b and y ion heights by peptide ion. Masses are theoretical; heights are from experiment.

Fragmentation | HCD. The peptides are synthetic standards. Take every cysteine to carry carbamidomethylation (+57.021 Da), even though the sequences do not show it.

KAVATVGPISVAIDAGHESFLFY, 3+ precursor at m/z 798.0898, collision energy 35
182.081,"100" <y1>; 200.139,"3" <b2>; 299.208,"11" <b3>; 329.150,"84" <y2>; 362.721,"3" <b8^2>
370.245,"14" <b4>; 462.779,"6" <b10^2>; 471.293,"14" <b5>; 512.313,"2" <b11^2>; 547.832,"3" <b12^2>
570.361,"35" <b6>; 627.382,"21" <b7>; 794.446,"9" <b17^2>; 837.519,"7" <b9>; 858.968,"19" <b18^2>
902.484,"34" <b19^2>; 924.551,"8" <b10>; 976.018,"34" <b20^2>; 1023.620,"6" <b11>; 1032.560,"26" <b21^2>
1094.657,"6" <b12>; 1185.521,"3" <y10>; 1207.741,"3" <b13>; 1322.768,"3" <b14>; 1450.826,"2" <b16>

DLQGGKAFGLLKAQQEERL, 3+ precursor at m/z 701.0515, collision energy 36
229.118,"55" <b2>; 288.203,"27" <y2>; 357.177,"12" <b3>; 414.198,"6" <b4>; 417.246,"36" <y3>
471.220,"3" <b5>; 501.272,"33" <y8^2>; 546.288,"15" <y4>; 557.814,"9" <y9^2>; 642.867,"6" <y11^2>
650.375,"6" <b13^2>; 670.352,"6" <b7>; 674.347,"27" <y5>; 714.404,"3" <b14^2>; 716.401,"12" <y12^2>
751.920,"15" <y13^2>; 802.405,"33" <y6>; 815.967,"6" <y14^2>; 844.478,"9" <y15^2>; 872.989,"36" <y16^2>
873.442,"100" <y7>; 874.442,"42" <b9>; 937.018,"6" <y17^2>; 987.526,"6" <b10>; 1001.537,"33" <y8>
1114.621,"9" <y9>

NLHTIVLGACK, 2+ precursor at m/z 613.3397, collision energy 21
147.113,"3" <y1>; 228.134,"5" <b2>; 307.143,"5" <y2>; 365.193,"20" <b3>; 378.181,"2" <y3>
435.202,"10" <y4>; 466.241,"7" <b4>; 499.776,"100" <y9^2>; 548.286,"7" <y5>; 556.318,"7" <y10^2>
579.325,"6" <b5>; 647.354,"12" <y6>; 678.393,"5" <b6>; 760.439,"10" <y7>; 791.477,"6" <b7>
848.499,"2" <b8>; 861.486,"24" <y8>; 919.536,"3" <b9>; 998.545,"10" <y9>; 1079.567,"2" <b10>

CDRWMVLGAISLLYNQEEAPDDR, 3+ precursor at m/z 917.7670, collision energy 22
290.146,"5" <y2>; 502.226,"100" <y4>; 545.252,"10" <b9^2>; 573.263,"33" <y5>; 601.794,"10" <b10^2>
618.760,"10" <y10^2>; 645.310,"5" <b11^2>; 675.302,"5" <y11^2>; 701.852,"10" <b12^2>; 702.305,"19" <y6>
758.394,"19" <b13^2>; 831.348,"24" <y7>; 839.926,"5" <b14^2>; 896.947,"5" <b15^2>; 959.406,"10" <y8>
1025.498,"5" <b17^2>; 1073.449,"33" <y9>; 1089.497,"10" <b9>; 1090.019,"14" <b18^2>; 1125.538,"14" <b19^2>
1202.581,"10" <b10>; 1236.513,"43" <y10>; 1289.613,"5" <b11>; 1349.597,"10" <y11>; 1402.697,"5" <b12>
1462.681,"5" <y12>; 1515.781,"10" <b13>

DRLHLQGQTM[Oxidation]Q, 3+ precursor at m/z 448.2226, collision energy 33
147.076,"100" <y1>; 261.643,"30" <b4^2>; 272.135,"11" <b2>; 294.112,"9" <y2>; 318.185,"14" <b5^2>
382.214,"72" <b6^2>; 385.219,"10" <b3>; 410.725,"57" <b7^2>; 474.754,"94" <b8^2>; 522.278,"90" <b4>
525.278,"31" <b9^2>; 598.796,"2" <b10^2>; 635.362,"34" <b5>; 763.421,"18" <b6>; 820.442,"10" <b7>
948.501,"6" <b8>

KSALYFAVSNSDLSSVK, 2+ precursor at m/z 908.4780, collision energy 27
147.113,"23" <y1>; 216.134,"8" <b2>; 246.181,"10" <y2>; 287.171,"10" <b3>; 333.213,"12" <y3>
400.255,"31" <b4>; 420.245,"21" <y4>; 533.329,"25" <y5>; 563.319,"44" <b5>; 642.317,"10" <b12^2>
648.356,"8" <y6>; 710.387,"40" <b6>; 735.388,"4" <y7>; 781.424,"31" <b7>; 785.891,"6" <b15^2>
844.430,"6" <y16^2>; 849.431,"19" <y8>; 880.493,"65" <b8>; 936.463,"90" <y9>; 967.525,"8" <b9>
1035.532,"58" <y10>; 1106.569,"83" <y11>; 1253.637,"100" <y12>; 1283.627,"29" <b12>; 1396.711,"10" <b13>
1416.701,"67" <y13>; 1483.743,"4" <b14>; 1529.785,"12" <y14>; 1570.775,"6" <b15>; 1600.822,"13" <y15>
1669.843,"8" <b16>; 1687.854,"15" <y16>

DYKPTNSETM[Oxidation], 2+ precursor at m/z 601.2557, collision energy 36
166.053,"100" <y1>; 267.101,"53" <y2>; 279.098,"4" <b2>; 360.172,"1" <b6^2>; 396.144,"1" <y3>
407.193,"2" <b3>; 605.293,"4" <b5>; 719.336,"5" <b6>; 795.319,"9" <y7>; 806.368,"9" <b7>
923.414,"8" <y8>; 935.411,"9" <b8>; 1036.458,"5" <b9>

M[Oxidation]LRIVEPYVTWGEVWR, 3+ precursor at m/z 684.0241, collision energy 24
175.119,"12" <y1>; 261.127,"12" <b2>; 361.198,"12" <y2>; 379.715,"4" <b6^2>; 416.709,"12" <y6^2>
428.241,"31" <b7^2>; 460.267,"12" <y3>; 467.233,"12" <y7^2>; 509.773,"19" <b8^2>; 559.307,"23" <b9^2>
589.309,"15" <y4>; 609.831,"23" <b10^2>; 629.380,"4" <b5>; 646.331,"100" <y5>; 646.825,"12" <y10^2>
758.423,"38" <b6>; 832.410,"54" <y6>; 855.476,"4" <b7>; 933.458,"81" <y7>; 1018.539,"50" <b8>
1032.526,"15" <y8>; 1117.607,"23" <b9>; 1218.655,"19" <b10>

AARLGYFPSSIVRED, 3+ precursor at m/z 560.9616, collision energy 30
143.081,"3" <b2>; 299.183,"2" <b3>; 316.174,"2" <y5^2>; 316.679,"2" <b6^2>; 390.214,"6" <b7^2>
419.188,"9" <y3>; 438.740,"6" <b8^2>; 451.733,"62" <y8^2>; 469.288,"4" <b5>; 518.257,"34" <y4>
525.267,"4" <y9^2>; 525.772,"2" <b10^2>; 631.341,"18" <y5>; 632.352,"64" <b6>; 718.373,"44" <y6>
774.420,"1" <b14^2>; 779.420,"100" <b7>; 805.405,"51" <y7>; 902.458,"50" <y8>; 963.505,"2" <b9>
1050.537,"3" <b10>

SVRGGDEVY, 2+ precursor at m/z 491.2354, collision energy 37
182.081,"39" <y1>; 187.108,"1" <b2>; 281.150,"2" <y2>; 343.209,"3" <b3>; 457.252,"1" <b5>
572.279,"57" <b6>; 701.321,"100" <b7>; 800.390,"10" <b8>